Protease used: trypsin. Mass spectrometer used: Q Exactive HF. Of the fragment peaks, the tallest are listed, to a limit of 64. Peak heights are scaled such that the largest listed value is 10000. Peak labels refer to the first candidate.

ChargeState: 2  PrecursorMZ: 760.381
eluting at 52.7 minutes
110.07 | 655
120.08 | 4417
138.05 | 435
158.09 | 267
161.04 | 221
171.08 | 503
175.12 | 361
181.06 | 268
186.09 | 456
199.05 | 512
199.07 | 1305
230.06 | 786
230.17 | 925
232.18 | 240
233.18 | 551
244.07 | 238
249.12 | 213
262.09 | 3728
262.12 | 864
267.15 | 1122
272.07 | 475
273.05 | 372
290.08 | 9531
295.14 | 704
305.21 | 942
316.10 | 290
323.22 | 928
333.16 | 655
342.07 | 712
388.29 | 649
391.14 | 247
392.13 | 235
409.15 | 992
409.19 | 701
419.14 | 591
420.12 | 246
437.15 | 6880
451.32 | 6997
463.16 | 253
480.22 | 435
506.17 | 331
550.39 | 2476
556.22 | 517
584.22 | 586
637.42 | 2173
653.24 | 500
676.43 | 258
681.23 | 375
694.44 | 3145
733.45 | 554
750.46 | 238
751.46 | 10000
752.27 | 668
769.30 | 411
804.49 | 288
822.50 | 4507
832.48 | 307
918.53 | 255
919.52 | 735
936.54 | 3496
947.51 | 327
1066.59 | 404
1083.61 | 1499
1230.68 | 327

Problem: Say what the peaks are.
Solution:
451.32  y1 +K(tmtpro)
550.39  y2 +V
637.42  y3 +S
694.44  y4 +G
751.46  y5 +G
822.50  y6 +A
936.54  y7 +N
1083.61  y8 +F
1230.68  y9 +F
290.08  b2 +C(cam)E
437.15  b3 +F
584.22  b4 +F
769.30  b6 +NA
676.43  y4-H2O
733.45  y5-H2O
804.49  y6-H2O
918.53  y7-H2O
919.52  y7-NH3
1066.59  y8-NH3
272.07  b2-H2O
419.14  b3-H2O
681.23  b5-NH3
752.27  b6-NH3
262.09  a2
409.15  a3
556.22  a4
158.09  int NA-CO
186.09  int NA
262.12  int FN
267.15  int FF-CO
295.14  int FF
333.16  int FNA
409.19  int FFN
480.22  int FFNA
120.08  Imm-F
305.21  intact tag

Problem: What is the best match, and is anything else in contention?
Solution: C(cam)EFFNAGGSVK(tmtpro)
Chance of being right: 99%
Runners-up: none in contention

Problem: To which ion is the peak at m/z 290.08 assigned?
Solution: m/z 290.08 is assigned as b2, that is, the first 2 residues (CE), charge 1+.

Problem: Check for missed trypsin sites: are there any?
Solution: There are none.

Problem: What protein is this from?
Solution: Cystathionine beta-synthase (Cbs, P32232), residues 106 to 116.

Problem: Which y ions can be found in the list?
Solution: y1, y2, y3, y4, y5, y6, y7, y8 and y9.